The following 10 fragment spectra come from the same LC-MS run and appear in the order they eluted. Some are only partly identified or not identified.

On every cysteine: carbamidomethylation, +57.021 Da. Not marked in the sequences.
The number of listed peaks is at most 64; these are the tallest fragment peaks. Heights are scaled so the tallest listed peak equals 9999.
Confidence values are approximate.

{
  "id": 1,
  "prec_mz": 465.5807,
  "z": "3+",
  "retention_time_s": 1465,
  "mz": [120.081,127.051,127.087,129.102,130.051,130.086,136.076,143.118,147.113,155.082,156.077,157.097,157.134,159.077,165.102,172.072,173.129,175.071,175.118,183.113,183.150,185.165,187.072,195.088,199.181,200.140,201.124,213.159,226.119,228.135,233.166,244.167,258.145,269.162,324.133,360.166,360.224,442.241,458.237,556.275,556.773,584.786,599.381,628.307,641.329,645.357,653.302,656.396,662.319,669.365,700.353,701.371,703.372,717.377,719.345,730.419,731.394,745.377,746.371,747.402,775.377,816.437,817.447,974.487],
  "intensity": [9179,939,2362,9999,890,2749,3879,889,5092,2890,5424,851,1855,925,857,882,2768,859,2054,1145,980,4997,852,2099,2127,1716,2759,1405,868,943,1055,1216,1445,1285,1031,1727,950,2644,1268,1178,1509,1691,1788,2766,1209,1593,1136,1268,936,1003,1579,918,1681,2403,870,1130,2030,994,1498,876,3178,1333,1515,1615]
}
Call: unassigned

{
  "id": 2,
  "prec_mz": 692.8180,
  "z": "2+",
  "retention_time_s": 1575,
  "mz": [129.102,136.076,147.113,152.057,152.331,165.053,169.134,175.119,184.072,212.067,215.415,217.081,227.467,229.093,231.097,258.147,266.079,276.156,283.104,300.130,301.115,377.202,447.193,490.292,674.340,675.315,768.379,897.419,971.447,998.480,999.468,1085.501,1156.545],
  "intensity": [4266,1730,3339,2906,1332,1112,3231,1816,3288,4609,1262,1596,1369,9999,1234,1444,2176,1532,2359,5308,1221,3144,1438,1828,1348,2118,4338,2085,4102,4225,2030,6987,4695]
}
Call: no confident match

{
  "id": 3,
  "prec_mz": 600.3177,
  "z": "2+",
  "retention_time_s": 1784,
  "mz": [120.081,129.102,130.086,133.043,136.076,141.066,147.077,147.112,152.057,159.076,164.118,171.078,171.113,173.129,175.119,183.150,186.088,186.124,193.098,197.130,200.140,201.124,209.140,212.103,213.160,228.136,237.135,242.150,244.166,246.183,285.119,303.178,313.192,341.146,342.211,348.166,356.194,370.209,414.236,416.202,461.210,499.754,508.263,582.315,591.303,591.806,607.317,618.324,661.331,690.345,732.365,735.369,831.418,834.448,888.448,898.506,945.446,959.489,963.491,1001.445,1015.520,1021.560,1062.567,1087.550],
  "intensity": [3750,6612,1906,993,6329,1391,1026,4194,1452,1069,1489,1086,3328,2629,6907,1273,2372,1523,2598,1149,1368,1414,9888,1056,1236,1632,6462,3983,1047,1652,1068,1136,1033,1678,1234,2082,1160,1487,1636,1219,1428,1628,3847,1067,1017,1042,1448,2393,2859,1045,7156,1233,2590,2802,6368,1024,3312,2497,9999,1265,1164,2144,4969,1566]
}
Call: unidentified

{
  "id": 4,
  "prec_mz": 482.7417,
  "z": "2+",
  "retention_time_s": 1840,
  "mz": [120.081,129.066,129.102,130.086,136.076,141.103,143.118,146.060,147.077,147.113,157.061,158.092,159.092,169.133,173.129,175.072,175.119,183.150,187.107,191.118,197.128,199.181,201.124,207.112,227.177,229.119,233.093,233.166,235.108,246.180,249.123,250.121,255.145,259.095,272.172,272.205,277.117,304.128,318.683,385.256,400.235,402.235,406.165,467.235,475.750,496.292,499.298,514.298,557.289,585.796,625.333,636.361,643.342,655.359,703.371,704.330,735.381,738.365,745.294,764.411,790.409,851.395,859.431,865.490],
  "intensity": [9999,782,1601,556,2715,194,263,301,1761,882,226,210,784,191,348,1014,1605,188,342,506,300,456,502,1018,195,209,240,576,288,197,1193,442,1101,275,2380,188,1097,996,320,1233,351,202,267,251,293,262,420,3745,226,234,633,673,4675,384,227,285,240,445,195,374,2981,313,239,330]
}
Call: no confident match

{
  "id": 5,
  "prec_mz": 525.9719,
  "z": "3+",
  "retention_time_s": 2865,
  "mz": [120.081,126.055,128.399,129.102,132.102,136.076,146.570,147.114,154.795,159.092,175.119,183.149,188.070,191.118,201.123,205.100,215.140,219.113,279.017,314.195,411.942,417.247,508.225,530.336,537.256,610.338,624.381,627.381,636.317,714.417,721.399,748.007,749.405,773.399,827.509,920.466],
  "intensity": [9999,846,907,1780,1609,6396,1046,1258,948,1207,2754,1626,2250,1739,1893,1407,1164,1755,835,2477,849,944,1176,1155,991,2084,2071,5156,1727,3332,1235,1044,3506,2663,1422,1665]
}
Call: [Delta:H(2)C(2)]-KHNMVIISPILER
Est. probability: 35%
Annotation:
* 627.38 = y5
* 749.41 = b6
* 714.42 = y6
* 175.12 = y1
* 314.20 = y5^2
* 636.32 = b5
* 827.51 = y7
* 530.34 = y4
* 537.26 = b4
* 417.25 = y3

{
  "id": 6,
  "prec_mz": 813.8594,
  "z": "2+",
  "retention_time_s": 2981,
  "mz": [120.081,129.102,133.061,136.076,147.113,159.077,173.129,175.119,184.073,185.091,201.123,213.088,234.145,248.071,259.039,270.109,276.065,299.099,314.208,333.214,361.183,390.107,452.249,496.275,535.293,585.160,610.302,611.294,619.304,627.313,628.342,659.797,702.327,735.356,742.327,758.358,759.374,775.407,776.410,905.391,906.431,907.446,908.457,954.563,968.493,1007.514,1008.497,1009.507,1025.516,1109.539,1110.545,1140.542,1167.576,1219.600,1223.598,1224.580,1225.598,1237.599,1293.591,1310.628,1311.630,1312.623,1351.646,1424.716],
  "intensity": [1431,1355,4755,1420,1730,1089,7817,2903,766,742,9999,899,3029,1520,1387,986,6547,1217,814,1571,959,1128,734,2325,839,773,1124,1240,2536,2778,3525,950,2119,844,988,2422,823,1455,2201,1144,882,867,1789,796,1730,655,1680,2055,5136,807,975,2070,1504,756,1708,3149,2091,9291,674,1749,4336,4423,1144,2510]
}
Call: NCDPN[Deamidated]GPLMMYVSK
Est. probability: 90%
Formula: C68H107N17O23S3; Monoisotopic mass: 1625.6888 Da; Precursor mass error: +9.5 ppm; Cleavages seen: 10 of 13; Residues whose order the peaks leave open: N1-D3, P7-L8
Annotation:
* 1237.60 = y11
* 1025.52 = y9
* 234.15 = y2
* 627.31 = y5
* 619.30 = y11^2
* 758.36 = y6
* 496.28 = y4
* 1140.54 = y10
* 1009.51 = y9-NH3 iso1
* 147.11 = y1
* 968.49 = y8
* 1008.50 = y9-NH3
* 333.21 = y3
* 136.08 = imm Y
* 129.10 = y1-H2O
* 390.11 = b3
* 270.11 = int PN[Deamidated]G
* 735.36 = int PLMMYV
* 585.16 = b5-NH3
* 1219.60 = y11-H2O
* 1007.51 = y9-H2O

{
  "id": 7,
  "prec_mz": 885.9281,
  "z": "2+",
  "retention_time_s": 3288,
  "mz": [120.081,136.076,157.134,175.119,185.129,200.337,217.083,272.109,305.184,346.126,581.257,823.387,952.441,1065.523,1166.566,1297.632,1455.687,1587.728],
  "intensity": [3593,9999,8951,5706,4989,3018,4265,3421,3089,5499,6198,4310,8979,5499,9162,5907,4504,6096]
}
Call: no reliable match

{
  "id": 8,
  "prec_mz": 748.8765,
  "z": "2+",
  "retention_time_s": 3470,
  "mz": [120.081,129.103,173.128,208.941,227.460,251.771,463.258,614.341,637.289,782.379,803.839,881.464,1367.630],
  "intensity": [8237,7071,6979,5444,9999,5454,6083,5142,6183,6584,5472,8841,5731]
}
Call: KFVM[Oxidation]INVGEEEGK isolated at M+1
Est. probability: 60%
Annotation:
* 120.08 = imm F
* 129.10 = y1-H2O
* 1367.63 = y12

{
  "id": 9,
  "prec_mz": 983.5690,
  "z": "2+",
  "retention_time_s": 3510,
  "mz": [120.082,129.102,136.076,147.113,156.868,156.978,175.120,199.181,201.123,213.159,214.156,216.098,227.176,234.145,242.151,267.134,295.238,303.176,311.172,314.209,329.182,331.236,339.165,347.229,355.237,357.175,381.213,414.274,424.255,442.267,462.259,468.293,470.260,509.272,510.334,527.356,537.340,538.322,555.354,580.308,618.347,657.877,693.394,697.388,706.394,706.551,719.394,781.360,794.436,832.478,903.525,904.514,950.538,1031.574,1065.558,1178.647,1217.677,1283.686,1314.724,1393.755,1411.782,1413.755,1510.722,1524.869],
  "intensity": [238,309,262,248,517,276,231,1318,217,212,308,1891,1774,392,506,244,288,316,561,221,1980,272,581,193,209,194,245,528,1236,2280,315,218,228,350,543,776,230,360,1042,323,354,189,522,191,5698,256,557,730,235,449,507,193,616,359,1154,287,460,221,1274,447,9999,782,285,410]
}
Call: LIGQ[Deamidated]LPPTIQALTGVDLSK isolated at M+1
Est. probability: 75%
Not ruled out: LIGQLPPTIQALTGVDLSK isolated at M+2, 10%
A deamidated peptide is hard to tell from a heavier isotope of the unmodified one.
Annotation (top candidate):
* 227.18 = b2
* 199.18 = a2
* 719.39 = y7
* 832.48 = y8
* 234.15 = y2
* 1031.57 = y10
* 618.35 = y6
* 462.26 = y4
* 129.10 = y1-H2O
* 147.11 = y1
* 347.23 = y3

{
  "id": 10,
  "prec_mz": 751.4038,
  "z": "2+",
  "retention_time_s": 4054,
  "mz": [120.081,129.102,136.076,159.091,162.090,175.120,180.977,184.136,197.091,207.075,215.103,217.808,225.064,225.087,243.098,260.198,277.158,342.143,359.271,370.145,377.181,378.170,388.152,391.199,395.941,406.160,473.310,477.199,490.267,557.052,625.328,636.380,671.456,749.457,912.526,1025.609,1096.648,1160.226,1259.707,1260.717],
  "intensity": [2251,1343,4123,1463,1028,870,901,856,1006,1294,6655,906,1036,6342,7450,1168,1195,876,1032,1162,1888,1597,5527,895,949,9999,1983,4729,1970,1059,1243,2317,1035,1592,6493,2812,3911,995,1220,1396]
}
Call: [Delta:H(2)C(2)]-ESYAIYIYNVLK
Est. probability: 90%
Monoisotopic mass: 1500.7864 Da; Precursor mass error: +4.4 ppm; Cleavages seen: 9 of 11; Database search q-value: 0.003; Residues whose order the peaks leave open: E1-S2, L11-K12
Annotation:
* 406.16 = b3
* 243.10 = b2
* 215.10 = a2
* 912.53 = y7
* 225.09 = b2-H2O
* 388.15 = b3-H2O
* 477.20 = b4
* 136.08 = imm Y
* 1096.65 = y9
* 1025.61 = y8
* 636.38 = y5
* 473.31 = y4
* 490.27 = int IYNV
* 377.18 = int YNV
* 378.17 = a3
* 749.46 = y6
* 1260.72 = y10 iso1
* 129.10 = y1-H2O
* 1259.71 = y10
* 277.16 = int IY
* 260.20 = y2
* 359.27 = y3
* 391.20 = int IYN

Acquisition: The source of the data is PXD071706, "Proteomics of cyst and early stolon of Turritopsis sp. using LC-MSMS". Conditions of this sample: organism: Turritopsis sp; material: cyst; treatment: mechanical injury. The digestion used trypsin. The spectra come from LTQ Orbitrap, and fragmentation was by HCD.